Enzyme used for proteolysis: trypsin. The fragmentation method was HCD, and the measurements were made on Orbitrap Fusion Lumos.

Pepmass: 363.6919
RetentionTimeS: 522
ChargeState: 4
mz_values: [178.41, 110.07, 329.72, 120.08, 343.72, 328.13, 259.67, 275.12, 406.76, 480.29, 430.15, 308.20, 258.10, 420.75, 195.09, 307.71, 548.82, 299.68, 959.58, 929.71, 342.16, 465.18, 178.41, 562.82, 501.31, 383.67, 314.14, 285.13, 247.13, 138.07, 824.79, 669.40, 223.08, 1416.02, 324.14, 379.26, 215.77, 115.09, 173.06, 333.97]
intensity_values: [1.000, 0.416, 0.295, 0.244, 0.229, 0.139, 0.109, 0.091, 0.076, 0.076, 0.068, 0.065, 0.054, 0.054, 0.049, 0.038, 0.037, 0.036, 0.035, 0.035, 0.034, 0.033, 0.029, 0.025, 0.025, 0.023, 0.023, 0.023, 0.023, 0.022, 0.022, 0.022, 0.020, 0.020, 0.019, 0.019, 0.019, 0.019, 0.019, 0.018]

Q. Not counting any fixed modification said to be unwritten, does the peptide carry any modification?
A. Yes. On the peptide: a TMTpro tag on the N-terminus.

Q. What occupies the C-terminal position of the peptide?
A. Aspartate [D].

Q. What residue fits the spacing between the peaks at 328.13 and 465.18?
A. Subtraction gives 137.05, which matches the residue mass of histidine (H) (137.06).

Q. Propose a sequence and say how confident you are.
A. {"[TMTpro]-GRPAPGFHHGD": "near certain"}

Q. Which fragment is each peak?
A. 328.13 -> y3, 465.18 -> y4, 383.67 -> y7++, 259.67 -> b2++, 308.20 -> b3++, 343.72 -> b4++, 420.75 -> b6++, 562.82 -> b8++, 173.06 -> y2-H2O, 501.31 -> b2-NH3, 299.68 -> b3-NH3++, 669.40 -> b4-NH3, 342.16 -> int GFH, 110.07 -> imm(H), 120.08 -> imm(F)

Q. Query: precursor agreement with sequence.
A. The calculated m/z equals 363.6920; accordingly, the error equals -0.4 ppm.

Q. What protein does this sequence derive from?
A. Far upstream element-binding protein 1 (FUBP1, Q96AE4), residues 171 to 181.

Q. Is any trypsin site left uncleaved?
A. It has none.

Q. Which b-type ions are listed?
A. b2, b3, b4, b6 and b8.